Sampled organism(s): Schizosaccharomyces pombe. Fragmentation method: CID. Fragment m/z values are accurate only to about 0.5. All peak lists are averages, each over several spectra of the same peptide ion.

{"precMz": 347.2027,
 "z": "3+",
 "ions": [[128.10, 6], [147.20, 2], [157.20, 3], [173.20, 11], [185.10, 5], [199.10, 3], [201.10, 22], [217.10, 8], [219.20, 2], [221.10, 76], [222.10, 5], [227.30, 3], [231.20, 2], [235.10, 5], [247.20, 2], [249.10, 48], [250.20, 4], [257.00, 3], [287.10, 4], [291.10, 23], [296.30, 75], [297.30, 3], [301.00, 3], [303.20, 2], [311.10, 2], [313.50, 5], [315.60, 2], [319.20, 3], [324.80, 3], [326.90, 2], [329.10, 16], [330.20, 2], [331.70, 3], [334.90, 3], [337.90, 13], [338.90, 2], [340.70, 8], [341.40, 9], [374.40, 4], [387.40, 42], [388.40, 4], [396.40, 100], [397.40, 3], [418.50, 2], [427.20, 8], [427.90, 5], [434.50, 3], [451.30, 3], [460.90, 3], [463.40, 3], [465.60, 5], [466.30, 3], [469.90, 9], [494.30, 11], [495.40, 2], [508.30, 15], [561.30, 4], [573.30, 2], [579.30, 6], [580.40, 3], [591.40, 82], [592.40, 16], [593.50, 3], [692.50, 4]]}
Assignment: TFVTPPHIK
Assignment confidence: 0.99
Competing matches: none close
PTMs: none | Explained intensity: 66% | Bond coverage: 6 of 8 | Source protein: Vacuolar transporter chaperone complex subunit 2 (vtc2, O13718)
Ions assigned: 147.20: y1+, 494.30: y4+, 591.40: y5+, 296.30: y5++, 692.50: y6+, 396.40: y7++, 469.90: y8++, 249.10: b2+, 337.90: y6-H2O++, 387.40: y7-H2O++, 221.10: a2+, 341.40: prec-H2O+++, 495.40: y4+ isotope, 592.40: y5+ isotope